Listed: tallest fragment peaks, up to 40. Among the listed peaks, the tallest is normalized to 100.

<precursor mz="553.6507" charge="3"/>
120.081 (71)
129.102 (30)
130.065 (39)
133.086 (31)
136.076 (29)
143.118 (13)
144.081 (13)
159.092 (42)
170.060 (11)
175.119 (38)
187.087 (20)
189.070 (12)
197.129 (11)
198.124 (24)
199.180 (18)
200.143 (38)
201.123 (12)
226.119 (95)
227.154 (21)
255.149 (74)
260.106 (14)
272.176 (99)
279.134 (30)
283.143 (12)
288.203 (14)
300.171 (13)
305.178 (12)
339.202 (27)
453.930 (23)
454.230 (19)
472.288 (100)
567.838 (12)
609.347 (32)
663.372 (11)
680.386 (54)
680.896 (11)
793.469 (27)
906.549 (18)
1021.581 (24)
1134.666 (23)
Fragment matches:
Imm-W	159.092
y1	175.119
int PQ-CO	198.124
int SI	201.123
int PQ	226.119
a2	272.176
y2	288.203
b2	300.171
y5^2	305.178
int LPQ	339.202
y12^3	453.930
int PQID	454.230
y4	472.288
y10^2	567.838
y5	609.347
y6	680.386
y7	793.469
y8	906.549
y9	1021.581
y10	1134.666
Putative peptide: WLPQIDLLAHPSIR - very strong
Explained intensity: 58%
Species: Mus musculus
Neutral mass: 1657.930 Da
Residues the ladder does not order: W1-L2, P3-Q4, P11-S12

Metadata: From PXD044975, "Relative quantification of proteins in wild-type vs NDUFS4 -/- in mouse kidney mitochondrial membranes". The specimen is from Mus musculus. Sample conditions: material: kidney mitochondrial membranes; genotype: wild type; health: healthy; time: age 4-5 weeks. Digestion of the proteins employed trypsin. The fragmentation method was HCD, and the measurements were made on Q Exactive HF.